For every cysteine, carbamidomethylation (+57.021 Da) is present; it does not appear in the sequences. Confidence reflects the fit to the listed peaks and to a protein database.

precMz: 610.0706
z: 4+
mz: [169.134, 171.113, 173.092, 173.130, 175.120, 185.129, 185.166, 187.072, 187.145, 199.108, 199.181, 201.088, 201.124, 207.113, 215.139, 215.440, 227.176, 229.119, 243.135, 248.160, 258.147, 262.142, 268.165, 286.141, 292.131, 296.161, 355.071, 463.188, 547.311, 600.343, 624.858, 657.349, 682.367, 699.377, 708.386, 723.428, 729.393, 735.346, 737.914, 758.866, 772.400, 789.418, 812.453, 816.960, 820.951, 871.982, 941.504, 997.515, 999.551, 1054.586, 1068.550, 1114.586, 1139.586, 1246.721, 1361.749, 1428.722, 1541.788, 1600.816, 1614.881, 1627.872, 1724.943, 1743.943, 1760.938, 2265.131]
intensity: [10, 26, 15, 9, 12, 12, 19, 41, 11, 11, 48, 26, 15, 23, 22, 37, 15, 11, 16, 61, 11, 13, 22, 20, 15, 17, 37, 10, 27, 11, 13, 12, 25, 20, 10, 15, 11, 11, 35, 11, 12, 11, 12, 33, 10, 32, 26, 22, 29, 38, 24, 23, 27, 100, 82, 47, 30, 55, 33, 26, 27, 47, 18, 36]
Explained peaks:
m/z 1246.721: y11
m/z 1361.749: y12
m/z 248.160: y2
m/z 1743.943: y17-NH3
m/z 737.914: y13^2
m/z 816.960: y15^2
m/z 1614.881: y15-H2O
m/z 871.982: y17-H2O^2
m/z 547.311: y5
m/z 201.088: b2
m/z 268.165: int(PVA)
m/z 1760.938: y17
m/z 296.161: b3-H2O
m/z 173.092: a2
m/z 292.131: int(SFG)
m/z 729.393: y13-NH3^2
Potential peptides:
#1 EAIESFGAGTIDYRPVAIALDTK [fairly high]
Chemical formula: C109H173N27O36
Backbone bonds with an ion: 8 of 22
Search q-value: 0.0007
Protein match: Pyruvate kinase (pkmb, A0A8M2BA79)
Residues: 148-170
Organism: Danio rerio
Measured neutral mass: 2436.253 Da
Stretches of unproven order: E1-A2, I3-F6, G7-A8, G9-T10, Y13-I18, A19-D21, T22-K23

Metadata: The biological source of the sample is Danio rerio. The sample: material: regenerating mandible tissue. Cleaved with trypsin. Spectrometer: Q Exactive HF. Multiply charged fragments may be listed at their singly charged m/z, since the data were charge-deconvoluted.